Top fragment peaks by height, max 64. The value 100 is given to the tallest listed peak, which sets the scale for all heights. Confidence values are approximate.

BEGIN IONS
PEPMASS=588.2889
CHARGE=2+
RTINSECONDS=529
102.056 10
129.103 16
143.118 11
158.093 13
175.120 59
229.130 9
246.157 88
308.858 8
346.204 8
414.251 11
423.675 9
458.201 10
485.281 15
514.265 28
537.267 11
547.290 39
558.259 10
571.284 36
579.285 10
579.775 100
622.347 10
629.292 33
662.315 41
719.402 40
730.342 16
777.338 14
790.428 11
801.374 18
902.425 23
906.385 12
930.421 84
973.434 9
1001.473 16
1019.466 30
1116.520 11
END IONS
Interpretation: RIEDDTAEAR
Assignment confidence: 99%
Alternative assignments: none in contention
PTMs: none; Formula: C46H78N16O20; Monoisotopic mass: 1174.5578 Da; Error: +4.6 ppm; Explained intensity: 72%; Cleavages seen: 9 of 9; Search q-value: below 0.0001; Precursor neutral mass: 1174.563 Da; Order not shown by the fragments: none
What each peak is:
* 102.056 = E immonium
* 158.093 = y1-NH3
* 175.120 = y1
* 229.130 = y2-NH3
* 246.157 = y2
* 514.265 = b4
* 547.290 = y5
* 579.285 = precursor-H2O++
* 579.775 = precursor-NH3++
* 629.292 = b5
* 662.315 = y6
* 730.342 = b6
* 777.338 = y7
* 801.374 = b7
* 902.425 = a8
* 906.385 = y8
* 930.421 = b8
* 1019.466 = y9

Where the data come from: Sample details: material: cells; genotype: wild type; treatment: electron donor: methanol; dose: 20 mM; medium: sulfate basal medium with cobalt and vitamin B12; time: mid-exponential phase. Proteins were digested with trypsin. Note that the data were acquired on Orbitrap Exploris 480 with HCD fragmentation.